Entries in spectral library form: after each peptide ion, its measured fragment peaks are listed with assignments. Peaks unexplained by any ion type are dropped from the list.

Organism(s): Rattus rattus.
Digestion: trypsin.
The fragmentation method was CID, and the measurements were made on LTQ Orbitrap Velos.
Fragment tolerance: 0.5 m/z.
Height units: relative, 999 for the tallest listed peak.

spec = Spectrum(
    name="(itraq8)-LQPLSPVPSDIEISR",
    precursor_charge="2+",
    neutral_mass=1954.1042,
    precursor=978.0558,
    msms=[(375.33, 52, "y3"), (390.39, 60, "a1"), (418.37, 302, "b1"), (518.39, 64, "a2"), (546.39, 555, "b2"), (547.40, 81, "b2 M+1"), (617.42, 271, "y5"), (618.40, 59, "y5 M+1"), (756.61, 95, "b4"), (760.72, 48, "y14-18^2+"), (825.65, 68, "b5-18"), (843.64, 128, "b5"), (916.56, 328, "y8"), (917.56, 122, "y8 M+1"), (1011.79, 46, "a7"), (1039.76, 146, "b7"), (1040.71, 65, "b7 M+1"), (1112.67, 446, "y10"), (1113.65, 217, "y10 M+1"), (1199.65, 221, "y11"), (1200.66, 120, "y11 M+1"), (1312.70, 51, "y12"), (1338.76, 126, "b10"), (1339.74, 82, "b10 M+1"), (1391.67, 45, "y13-18"), (1409.76, 999, "y13"), (1410.73, 670, "y13 M+1"), (1519.89, 68, "y14-18"), (1520.83, 273, "y14-17"), (1521.80, 169, "y14-17 M+1"), (1537.78, 100, "y14"), (1538.80, 79, "y14 M+1")]
)
Probability correct: 99%

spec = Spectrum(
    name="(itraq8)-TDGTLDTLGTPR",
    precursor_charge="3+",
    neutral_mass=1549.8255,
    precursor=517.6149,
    msms=[(272.26, 95, "y2"), (371.37, 116, "y7-18^2+"), (373.34, 261, "y3"), (406.29, 56, "b1"), (412.26, 529, "y4-18"), (427.81, 60, "y8-18^2+"), (430.24, 999, "y4"), (521.25, 74, "b2"), (525.28, 185, "y5-18"), (543.35, 158, "y5"), (552.23, 936, "b8-18^2+"), (561.27, 654, "b8^2+"), (589.81, 347, "b9^2+"), (626.39, 134, "y6-18"), (640.40, 145, "b10^2+"), (661.43, 162, "b4-18"), (679.41, 362, "b4"), (759.46, 106, "y7"), (774.47, 71, "b5-18"), (792.52, 127, "b5"), (907.60, 97, "b6"), (990.54, 169, "b7-18"), (1008.50, 205, "b7")]
)
Probability correct: 99%